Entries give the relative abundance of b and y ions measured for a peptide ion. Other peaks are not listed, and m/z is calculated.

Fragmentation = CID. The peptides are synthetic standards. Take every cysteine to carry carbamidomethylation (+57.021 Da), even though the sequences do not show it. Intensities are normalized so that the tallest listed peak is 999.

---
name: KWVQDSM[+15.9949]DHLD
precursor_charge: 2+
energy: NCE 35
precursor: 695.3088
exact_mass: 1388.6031
mass: [247.1288,315.1815,372.6874,384.1878,414.2500,488.6875,499.2147,538.2217,542.3085,572.2480,628.7900,631.2614,646.2501,657.3355,733.2821,744.3675,848.3091,891.4029,976.3677,1006.4299,1075.4360,1143.4888,1261.5154]
abundance: [30,50,30,80,100,10,60,20,40,829,999,140,60,260,290,20,220,50,190,180,330,90,290]
assignment: ["y2","b2","b6++","y3","b3","y8++","y4","y9++","b4","b9++","b10++","y10++","y5","b5","y6","b6","y7","b7","y8","b8","y9","b9","y10"]

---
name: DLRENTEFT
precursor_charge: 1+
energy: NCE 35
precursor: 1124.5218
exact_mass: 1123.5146
mass: [514.2620,628.3049,729.3526,858.3952,896.4108,1005.4636,1009.4949]
abundance: [10,10,10,140,30,90,999]
assignment: ["b4","b5","b6","b7","y7","b8","y8"]

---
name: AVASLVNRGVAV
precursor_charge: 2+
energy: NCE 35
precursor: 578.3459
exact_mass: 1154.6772
mass: [171.1128,189.1234,242.1499,329.1819,345.2133,414.2585,434.7536,442.2660,457.7745,484.2878,493.2931,501.3144,519.8063,541.3344,542.8273,615.3573,655.3774,714.4257,811.4785,827.5098,868.4999,914.5418,967.5684,985.5789,1038.6055]
abundance: [10,160,20,20,30,20,60,70,10,350,100,50,999,70,70,120,20,190,110,30,90,40,839,40,40]
assignment: ["b2","y2","b3","b4","y4","y8++","b9++","b5","y9++","b10++","y10++","y5","b11++","b6","y11++","y6","b7","y7","b8","y8","b9","y9","b10","y10","b11"]

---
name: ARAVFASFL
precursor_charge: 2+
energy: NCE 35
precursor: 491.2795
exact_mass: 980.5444
mass: [228.1455,279.1703,352.1979,366.2024,398.2510,425.7321,437.2395,545.3195,584.3079,616.3566,703.3886,754.4134,850.4570]
abundance: [16,451,48,242,226,999,145,193,161,467,693,32,774]
assignment: ["b2","y2","b7++","y3","b4","b8++","y4","b5","y5","b6","b7","y7","b8"]

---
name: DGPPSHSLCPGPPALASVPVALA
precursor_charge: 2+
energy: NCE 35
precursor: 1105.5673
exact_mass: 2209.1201
mass: [367.1612,454.1932,470.2973,569.3657,591.2521,601.7666,650.2930,656.3978,678.2842,685.8115,727.4349,742.3536,777.8721,791.3682,821.3881,840.5189,870.9223,878.9744,911.5560,919.4487,922.4904,951.3989,968.9829,971.0168,1004.5015,1008.6088,1019.5432,1048.0538,1048.4517,1061.0435,1162.6830,1202.5259,1259.7358,1299.5786,1370.6157,1419.7665,1483.6998,1532.8505,1554.7369,1619.8826,1641.7689,1740.8374,1936.9586]
abundance: [20,30,539,60,30,20,10,50,30,40,60,70,100,180,50,70,170,40,80,120,30,679,200,140,549,70,220,919,360,919,50,40,609,40,100,150,170,10,180,20,90,999,10]
assignment: ["b4","b5","y5","y6","b6","b12++","b13++","y7","b7","b14++","y8","b15++","b16++","b8","b17++","y9","b18++","y18++","y10","b19++","y19++","b9","b20++","y20++","b21++","y11","y21++","y22++","b10","b22++","y13","b12","y14","b13","b14","y15","b15","y16","b16","y17","b17","b18","b20"]

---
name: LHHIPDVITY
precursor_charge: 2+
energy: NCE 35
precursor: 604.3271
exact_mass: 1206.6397
mass: [182.0812,251.1503,283.1288,388.2092,396.2129,406.7243,463.2664,495.2813,501.2932,513.7902,547.7851,707.3610,713.3729,812.4413,820.4451,925.5254,957.5040,1026.5731]
abundance: [40,50,390,40,40,30,260,20,190,999,10,200,40,150,10,569,20,50]
assignment: ["y1","b2","y2","b3","y3","b7++","b8++","y4","b4","b9++","y9++","y6","b6","b7","y7","b8","y8","b9"]

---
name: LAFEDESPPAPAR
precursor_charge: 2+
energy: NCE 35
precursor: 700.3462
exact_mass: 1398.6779
mass: [332.1969,343.2088,414.2459,461.2395,511.2987,576.2664,608.3515,643.8042,695.3835,792.3410,824.4261,889.3938,939.4531,1057.4836,1068.4956,1215.5641,1225.5735]
abundance: [20,330,20,40,80,60,999,20,100,290,80,30,150,410,80,30,30]
assignment: ["b3","y3","y4","b4","y5","b5","y6","y12++","y7","b7","y8","b8","y9","b10","y10","y11","b12"]

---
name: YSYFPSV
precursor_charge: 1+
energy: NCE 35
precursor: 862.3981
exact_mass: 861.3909
mass: [302.1711,414.1660,449.2395,561.2344,612.3028,658.2871,699.3348,745.3192]
abundance: [999,290,330,719,170,160,20,150]
assignment: ["y3","b3","y4","b4","y5","b5","y6","b6"]

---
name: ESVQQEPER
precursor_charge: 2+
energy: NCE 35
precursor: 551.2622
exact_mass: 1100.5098
mass: [175.1190,304.1616,316.1503,393.6907,401.2143,443.2249,444.2089,486.7409,530.2569,572.2675,658.3155,701.3101,786.3741,885.4424,927.4054]
abundance: [30,10,20,150,999,150,50,20,519,40,470,80,180,40,20]
assignment: ["y1","y2","b3","y6++","y3","y7++","b4","y8++","y4","b5","y5","b6","y6","y7","b8"]

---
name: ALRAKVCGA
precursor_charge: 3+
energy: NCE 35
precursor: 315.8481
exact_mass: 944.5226
mass: [147.0764,185.1284,270.6844,307.1071,341.2296,381.2080,400.2340,406.1755,412.2667,428.7447,437.7500]
abundance: [40,30,20,50,10,140,180,20,10,999,110]
assignment: ["y2","b2","b5++","y3","b3","y7++","b7++","y4","b4","b8++","y8++"]

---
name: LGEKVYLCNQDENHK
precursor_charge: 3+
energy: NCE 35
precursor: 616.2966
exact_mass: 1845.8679
mass: [199.6110,284.1717,300.1554,321.6457,345.6947,385.6750,398.2146,402.2367,428.2504,442.6965,482.2520,522.7118,527.2573,539.2735,579.2538,603.3028,642.2842,660.8163,690.3821,710.3197,725.3376,770.3428,774.3672,782.3590,803.4662,838.8885,850.8885,867.3992,884.3857,963.4968,1044.4164,1077.5398,1320.5637]
abundance: [25,125,50,75,25,125,175,100,275,250,100,524,649,150,175,350,649,699,549,350,75,175,524,75,624,175,450,999,425,350,125,150,50]
assignment: ["y3++","y2","b3","y5++","b6++","y6++","y3","b7++","b4","y7++","b8++","y8++","y4","b9++","y9++","b10++","y5","b11++","b6","y11++","b12++","y6","y12++","b13++","b7","y13++","b14++","y14++","y7","b8","y8","b9","y10"]

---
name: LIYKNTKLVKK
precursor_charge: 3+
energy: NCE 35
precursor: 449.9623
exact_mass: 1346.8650
mass: [147.1128,227.1754,374.2762,431.2633,479.8240,487.3603,537.3395,561.3557,601.3870,617.8977,830.5458,1073.6718]
abundance: [52,172,34,52,52,121,17,999,310,207,17,17]
assignment: ["y1","b2","y3","b7++","y8++","y4","b9++","y9++","b10++","y10++","y7","b9"]